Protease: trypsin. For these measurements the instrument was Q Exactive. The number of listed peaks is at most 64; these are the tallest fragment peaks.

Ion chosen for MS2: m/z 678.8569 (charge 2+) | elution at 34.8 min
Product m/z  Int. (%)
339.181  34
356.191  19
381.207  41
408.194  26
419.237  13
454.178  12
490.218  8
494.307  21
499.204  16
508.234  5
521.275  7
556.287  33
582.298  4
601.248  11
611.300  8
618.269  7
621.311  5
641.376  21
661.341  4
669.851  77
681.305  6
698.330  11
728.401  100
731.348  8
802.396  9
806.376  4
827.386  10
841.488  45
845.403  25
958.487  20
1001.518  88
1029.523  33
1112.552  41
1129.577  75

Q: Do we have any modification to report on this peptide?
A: Affirmative: carbamidomethylation on C4.

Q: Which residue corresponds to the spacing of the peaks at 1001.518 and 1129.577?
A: The residue mass of glutamine (Q) is 128.059, which matches the gap of 128.059.

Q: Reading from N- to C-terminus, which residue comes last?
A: That is lysine (K).

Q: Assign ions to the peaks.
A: 381.207 y3 | 494.307 y4 | 641.376 y5 | 728.401 y6 | 841.488 y7 | 1001.518 y8 | 1129.577 y9 | 356.191 b3 | 1112.552 y9-NH3 | 556.287 y9-H2O++ | 499.204 b4-NH3 | 611.300 b5-H2O | 698.330 b6-H2O | 845.403 b7-H2O | 958.487 b8-H2O | 1029.523 b9-H2O | 669.851 precursor-H2O++

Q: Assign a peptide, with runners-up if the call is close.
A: QVQC(cam)ISFIAYK
Reliability: high, 99%

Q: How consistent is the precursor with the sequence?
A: Compared with the calculated m/z (678.8527), the error amounts to +6.3 ppm.

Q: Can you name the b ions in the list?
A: b3.

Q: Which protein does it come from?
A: Ribulose bisphosphate carboxylase small subunit 2B, chloroplastic (RBCS-2B, P10797), residues 164 to 174; the same sequence is also encoded elsewhere (other genes: 5).

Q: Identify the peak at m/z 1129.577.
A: m/z 1129.577 is due to y9, that is, the last 9 residues (QCISFIAYK), charge 1+.